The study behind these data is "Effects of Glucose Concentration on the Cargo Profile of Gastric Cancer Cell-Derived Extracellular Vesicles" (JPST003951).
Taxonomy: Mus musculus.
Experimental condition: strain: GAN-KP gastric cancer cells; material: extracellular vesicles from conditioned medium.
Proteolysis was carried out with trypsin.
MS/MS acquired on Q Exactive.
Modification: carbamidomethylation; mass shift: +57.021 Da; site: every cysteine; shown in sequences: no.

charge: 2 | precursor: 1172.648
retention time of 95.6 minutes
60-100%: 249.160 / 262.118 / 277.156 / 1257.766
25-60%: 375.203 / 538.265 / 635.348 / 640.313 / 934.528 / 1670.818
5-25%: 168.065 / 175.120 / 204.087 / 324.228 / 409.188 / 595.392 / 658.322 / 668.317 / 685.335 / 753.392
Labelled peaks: 635.348 y5, 934.528 y8, 1257.766 y11, 277.156 b2, 538.265 b4, 685.335 b5, 668.317 b5-NH3, 249.160 a2, 262.118 int. FN, 324.228 int. PLI, 375.203 int. LFN, 409.188 int. FNF
Putative peptide: YLFNFIAAM(ox)PLISLVNNFLK
Match probability: 90%
Mods: oxidation on M9
Elemental formula: C114H174N24O27S
Monoisotopic mass: 2343.2701 Da
Cleavages seen: 6 of 19
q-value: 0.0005
Protein: ATP-binding cassette sub-family D member 3 (Abcd3, P55096)
Residues the ladder does not order: Y1-L2, F3-N4, I6-M9, P10-I12, S13-V15, N16-K20